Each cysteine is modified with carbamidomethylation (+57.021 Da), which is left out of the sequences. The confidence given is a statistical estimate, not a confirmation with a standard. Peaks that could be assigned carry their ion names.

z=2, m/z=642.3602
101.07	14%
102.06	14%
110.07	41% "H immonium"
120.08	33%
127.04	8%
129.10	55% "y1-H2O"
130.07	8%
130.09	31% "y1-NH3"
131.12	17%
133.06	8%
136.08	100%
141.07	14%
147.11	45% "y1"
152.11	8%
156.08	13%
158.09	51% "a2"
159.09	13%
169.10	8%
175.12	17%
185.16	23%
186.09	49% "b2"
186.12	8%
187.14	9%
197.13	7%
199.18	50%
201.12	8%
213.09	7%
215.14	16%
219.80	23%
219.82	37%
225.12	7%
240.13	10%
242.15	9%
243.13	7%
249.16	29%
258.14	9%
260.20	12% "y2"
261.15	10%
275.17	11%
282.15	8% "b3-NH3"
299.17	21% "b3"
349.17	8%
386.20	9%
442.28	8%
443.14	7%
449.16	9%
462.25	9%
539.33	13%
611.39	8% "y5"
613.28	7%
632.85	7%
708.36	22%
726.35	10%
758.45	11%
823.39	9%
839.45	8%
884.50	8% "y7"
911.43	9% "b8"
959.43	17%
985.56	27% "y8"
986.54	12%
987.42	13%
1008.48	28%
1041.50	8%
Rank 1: NAITCIHTIIK
P(correct): 99%
Modifications: only the fixed ones
Elemental formula: C56H98N16O16S
Theoretical neutral mass: 1282.7067 Da
Mass error: -0.7 ppm
Matched intensity: 32%
Bond coverage: 7 of 10
Source protein: Coatomer subunit beta, putative (PF3D7_1429800, Q8ILG6)
Position in protein: 155-165
Protein's organism: Plasmodium falciparum

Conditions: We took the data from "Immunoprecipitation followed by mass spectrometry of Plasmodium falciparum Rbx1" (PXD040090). The sample analysed here came from Plasmodium falciparum 3D7. Parasite lysates (NP-40) immunoprecipitated with Myc-Trap beads; eluates stacked on SDS-PAGE, in-gel trypsin digestion; LC-MS/MS on Q Exactive HF with HCD fragmentation. Sample conditions: genotype: episomal PfRbx1-myc expression; treatment: Myc-Trap immunoprecipitation; extract: anti-Myc immunoprecipitate eluate. The digest was prepared with trypsin. Instrument and fragmentation method: Q Exactive HF, HCD.